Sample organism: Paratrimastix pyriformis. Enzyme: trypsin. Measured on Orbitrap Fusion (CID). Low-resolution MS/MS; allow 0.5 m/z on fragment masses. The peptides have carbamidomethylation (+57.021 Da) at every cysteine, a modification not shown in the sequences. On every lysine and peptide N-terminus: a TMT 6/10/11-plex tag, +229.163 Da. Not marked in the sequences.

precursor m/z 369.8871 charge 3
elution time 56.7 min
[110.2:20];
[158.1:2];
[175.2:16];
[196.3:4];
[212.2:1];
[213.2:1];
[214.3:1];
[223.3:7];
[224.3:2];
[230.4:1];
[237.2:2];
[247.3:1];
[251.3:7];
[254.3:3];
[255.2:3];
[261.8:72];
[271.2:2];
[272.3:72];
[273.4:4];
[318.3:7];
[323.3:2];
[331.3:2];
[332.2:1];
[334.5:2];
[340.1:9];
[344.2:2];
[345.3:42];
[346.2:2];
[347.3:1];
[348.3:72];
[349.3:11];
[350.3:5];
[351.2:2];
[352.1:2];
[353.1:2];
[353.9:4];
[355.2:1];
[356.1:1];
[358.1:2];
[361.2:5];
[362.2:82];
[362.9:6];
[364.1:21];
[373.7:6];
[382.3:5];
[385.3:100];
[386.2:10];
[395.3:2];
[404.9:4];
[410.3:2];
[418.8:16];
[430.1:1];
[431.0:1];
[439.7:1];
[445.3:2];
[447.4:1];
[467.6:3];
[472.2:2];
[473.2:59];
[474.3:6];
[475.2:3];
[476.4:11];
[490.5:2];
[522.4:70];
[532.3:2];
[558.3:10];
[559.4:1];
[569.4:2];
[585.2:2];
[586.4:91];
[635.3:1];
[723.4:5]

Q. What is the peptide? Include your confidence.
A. DQLHLPR (0.99)

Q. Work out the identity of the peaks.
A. y1 = 175.2; y2 = 272.3; y3 = 385.3; y4 = 522.4; y4(2+) = 261.8; y5(2+) = 318.3; y6(2+) = 382.3; b1 = 345.3; b2 = 473.2; b3 = 586.4; b4 = 723.4; b4(2+) = 362.2; b5(2+) = 418.8; b6(2+) = 467.6; y2-18 = 254.3; a2 = 445.3; a3 = 558.3; precursor-18(3+) = 364.1; H immonium = 110.2; y3 M+1 = 386.2; b2 M+1 = 474.3

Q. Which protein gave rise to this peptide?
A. N-acetyltransferase domain-containing protein (PAPYR_8691, A0ABQ8UA30), residues 113 to 119.

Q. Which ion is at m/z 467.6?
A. The m/z 467.6 peak is b6(2+), meaning the first 6 residues (DQLHLP), charge 2+.

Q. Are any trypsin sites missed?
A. Count: 0.

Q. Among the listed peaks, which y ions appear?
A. y1, y2, y3, y4, y5 and y6.